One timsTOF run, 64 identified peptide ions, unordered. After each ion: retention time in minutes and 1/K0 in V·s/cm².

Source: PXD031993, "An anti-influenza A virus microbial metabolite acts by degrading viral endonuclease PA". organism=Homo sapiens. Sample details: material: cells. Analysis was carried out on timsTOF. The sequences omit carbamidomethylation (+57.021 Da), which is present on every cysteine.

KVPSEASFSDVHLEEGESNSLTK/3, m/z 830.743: 38.9 min, 1/K0 0.978
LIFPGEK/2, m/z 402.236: 37.7 min, 1/K0 0.775
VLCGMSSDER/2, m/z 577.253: 15.7 min, 1/K0 0.897
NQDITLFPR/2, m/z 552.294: 48.2 min, 1/K0 0.884
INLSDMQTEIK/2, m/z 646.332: 46.7 min, 1/K0 0.970
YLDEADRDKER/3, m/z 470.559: 7.5 min, 1/K0 0.778
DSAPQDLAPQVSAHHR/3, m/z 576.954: 19.4 min, 1/K0 0.808
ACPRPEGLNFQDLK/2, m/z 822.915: 40.4 min, 1/K0 1.070
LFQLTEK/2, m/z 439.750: 36.4 min, 1/K0 0.794
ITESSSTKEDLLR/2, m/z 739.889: 19.3 min, 1/K0 1.054
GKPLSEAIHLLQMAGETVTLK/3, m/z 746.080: 81.6 min, 1/K0 0.945
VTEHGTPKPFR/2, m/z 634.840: 8.6 min, 1/K0 0.945
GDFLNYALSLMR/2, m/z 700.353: 88.2 min, 1/K0 1.001
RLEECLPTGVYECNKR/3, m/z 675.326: 29.6 min, 1/K0 0.948
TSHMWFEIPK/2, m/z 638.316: 53.3 min, 1/K0 0.960
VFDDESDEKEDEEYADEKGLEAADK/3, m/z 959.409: 32.8 min, 1/K0 1.042
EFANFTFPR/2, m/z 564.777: 58.8 min, 1/K0 0.877
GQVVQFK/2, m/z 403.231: 19.8 min, 1/K0 0.760
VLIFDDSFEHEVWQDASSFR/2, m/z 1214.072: 83.2 min, 1/K0 1.292
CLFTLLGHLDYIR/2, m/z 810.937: 79.8 min, 1/K0 1.132
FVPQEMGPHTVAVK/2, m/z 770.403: 32.4 min, 1/K0 1.057
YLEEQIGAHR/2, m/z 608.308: 18.3 min, 1/K0 0.926
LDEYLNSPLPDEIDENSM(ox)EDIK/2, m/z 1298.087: 62.4 min, 1/K0 1.323
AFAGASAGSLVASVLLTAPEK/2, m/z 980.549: 83.2 min, 1/K0 1.216
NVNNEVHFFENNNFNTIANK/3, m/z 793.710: 53.9 min, 1/K0 0.942
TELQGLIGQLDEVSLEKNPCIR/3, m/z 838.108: 76.8 min, 1/K0 0.989
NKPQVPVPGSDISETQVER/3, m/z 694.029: 34.1 min, 1/K0 0.904
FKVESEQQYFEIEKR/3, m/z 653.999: 38.3 min, 1/K0 0.927
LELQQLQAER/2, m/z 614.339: 37.4 min, 1/K0 0.932
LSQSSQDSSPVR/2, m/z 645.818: 9.2 min, 1/K0 0.935
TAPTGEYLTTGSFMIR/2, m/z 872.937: 62.9 min, 1/K0 1.104
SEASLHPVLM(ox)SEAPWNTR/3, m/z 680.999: 46.6 min, 1/K0 0.896
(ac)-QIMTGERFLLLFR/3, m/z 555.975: 79.7 min, 1/K0 0.840
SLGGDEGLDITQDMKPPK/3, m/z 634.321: 48.0 min, 1/K0 0.893
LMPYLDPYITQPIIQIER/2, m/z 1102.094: 85.2 min, 1/K0 1.279
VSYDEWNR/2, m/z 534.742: 27.3 min, 1/K0 0.860
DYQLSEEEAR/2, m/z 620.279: 21.3 min, 1/K0 0.946
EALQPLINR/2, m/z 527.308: 35.7 min, 1/K0 0.858
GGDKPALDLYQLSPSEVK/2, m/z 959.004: 53.4 min, 1/K0 1.153
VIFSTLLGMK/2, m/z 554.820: 73.1 min, 1/K0 0.885
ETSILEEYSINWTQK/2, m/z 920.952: 70.7 min, 1/K0 1.124
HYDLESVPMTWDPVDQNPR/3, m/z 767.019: 64.0 min, 1/K0 0.913
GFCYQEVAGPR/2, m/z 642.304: 34.7 min, 1/K0 0.932
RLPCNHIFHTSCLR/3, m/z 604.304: 21.2 min, 1/K0 0.895
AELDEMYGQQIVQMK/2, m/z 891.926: 55.9 min, 1/K0 1.124
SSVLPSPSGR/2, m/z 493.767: 21.7 min, 1/K0 0.817
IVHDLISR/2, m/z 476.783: 19.2 min, 1/K0 0.851
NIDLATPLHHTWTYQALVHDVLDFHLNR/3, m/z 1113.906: 81.9 min, 1/K0 1.150
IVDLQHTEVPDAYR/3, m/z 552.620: 38.6 min, 1/K0 0.866
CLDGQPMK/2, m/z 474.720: 12.2 min, 1/K0 0.832
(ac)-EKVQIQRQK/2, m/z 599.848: 8.3 min, 1/K0 0.943
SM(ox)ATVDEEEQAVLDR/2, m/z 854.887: 37.5 min, 1/K0 1.082
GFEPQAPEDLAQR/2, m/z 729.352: 38.1 min, 1/K0 1.004
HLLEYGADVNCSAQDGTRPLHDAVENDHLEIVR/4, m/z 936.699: 48.4 min, 1/K0 1.142
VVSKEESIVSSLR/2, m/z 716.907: 31.4 min, 1/K0 1.021
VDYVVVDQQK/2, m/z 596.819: 27.8 min, 1/K0 0.921
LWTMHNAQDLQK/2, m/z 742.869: 31.0 min, 1/K0 1.036
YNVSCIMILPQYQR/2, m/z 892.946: 68.9 min, 1/K0 1.113
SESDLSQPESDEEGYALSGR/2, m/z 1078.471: 35.1 min, 1/K0 1.201
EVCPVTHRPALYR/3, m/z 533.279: 18.3 min, 1/K0 0.846
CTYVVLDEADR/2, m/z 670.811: 37.9 min, 1/K0 0.962
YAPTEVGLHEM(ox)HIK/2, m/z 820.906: 20.7 min, 1/K0 1.129
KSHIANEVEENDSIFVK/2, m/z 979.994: 31.4 min, 1/K0 1.157
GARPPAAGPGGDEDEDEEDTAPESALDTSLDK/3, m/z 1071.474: 40.3 min, 1/K0 1.144